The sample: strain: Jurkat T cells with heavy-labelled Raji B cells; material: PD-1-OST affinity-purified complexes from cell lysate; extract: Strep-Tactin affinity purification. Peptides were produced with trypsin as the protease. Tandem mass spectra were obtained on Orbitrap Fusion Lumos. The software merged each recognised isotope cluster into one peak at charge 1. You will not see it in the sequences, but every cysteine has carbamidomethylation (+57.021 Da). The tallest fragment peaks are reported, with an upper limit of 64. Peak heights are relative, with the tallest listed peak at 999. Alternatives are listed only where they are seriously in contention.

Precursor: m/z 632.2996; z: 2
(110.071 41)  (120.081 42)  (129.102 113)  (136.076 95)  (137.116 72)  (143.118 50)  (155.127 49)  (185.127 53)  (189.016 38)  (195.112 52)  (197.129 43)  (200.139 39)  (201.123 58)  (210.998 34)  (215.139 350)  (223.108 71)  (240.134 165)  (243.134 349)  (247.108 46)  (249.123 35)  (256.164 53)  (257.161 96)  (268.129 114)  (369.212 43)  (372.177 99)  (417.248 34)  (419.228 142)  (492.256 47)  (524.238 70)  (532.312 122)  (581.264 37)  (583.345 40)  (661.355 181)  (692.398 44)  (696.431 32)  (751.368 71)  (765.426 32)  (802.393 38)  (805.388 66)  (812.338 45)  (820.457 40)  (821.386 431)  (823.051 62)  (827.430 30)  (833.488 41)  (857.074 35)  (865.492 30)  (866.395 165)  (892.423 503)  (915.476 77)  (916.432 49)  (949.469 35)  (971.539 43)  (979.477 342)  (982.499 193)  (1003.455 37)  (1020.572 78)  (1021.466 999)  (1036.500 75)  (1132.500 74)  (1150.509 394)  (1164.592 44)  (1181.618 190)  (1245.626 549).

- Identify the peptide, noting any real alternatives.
  IEEACEIYAR[Label:13C(6)15N(4)]
Conf.: 99%

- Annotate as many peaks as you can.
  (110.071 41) [?]  (120.081 42) [?]  (129.102 113) [?]  (136.076 95) [Y immonium]  (137.116 72) [?]  (143.118 50) [?]  (155.127 49) [?]  (185.127 53) [y1]  (189.016 38) [?]  (195.112 52) [?]  (197.129 43) [?]  (200.139 39) [?]  (201.123 58) [?]  (210.998 34) [?]  (215.139 350) [a2]  (223.108 71) [?]  (240.134 165) [?]  (243.134 349) [b2]  (247.108 46) [?]  (249.123 35) [?]  (256.164 53) [y2]  (257.161 96) [?]  (268.129 114) [?]  (369.212 43) [?]  (372.177 99) [b3]  (417.248 34) [?]  (419.228 142) [y3]  (492.256 47) [?]  (524.238 70) [?]  (532.312 122) [y4]  (581.264 37) [?]  (583.345 40) [?]  (661.355 181) [y5]  (692.398 44) [?]  (696.431 32) [?]  (751.368 71) [?]  (765.426 32) [?]  (802.393 38) [?]  (805.388 66) [?]  (812.338 45) [?]  (820.457 40) [?]  (821.386 431) [y6]  (823.051 62) [?]  (827.430 30) [?]  (833.488 41) [?]  (857.074 35) [?]  (865.492 30) [?]  (866.395 165) [?]  (892.423 503) [y7]  (915.476 77) [?]  (916.432 49) [?]  (949.469 35) [?]  (971.539 43) [?]  (979.477 342) [?]  (982.499 193) [?]  (1003.455 37) [y8-H2O]  (1020.572 78) [?]  (1021.466 999) [y8]  (1036.500 75) [?]  (1132.500 74) [y9-H2O]  (1150.509 394) [y9]  (1164.592 44) [?]  (1181.618 190) [?]  (1245.626 549) [?].

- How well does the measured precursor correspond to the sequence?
  Theory gives m/z 632.2993; the error is then +0.5 ppm.

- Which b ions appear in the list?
  b2 and b3.

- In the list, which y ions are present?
  y1, y2, y3, y4, y5, y6, y7, y8 and y9.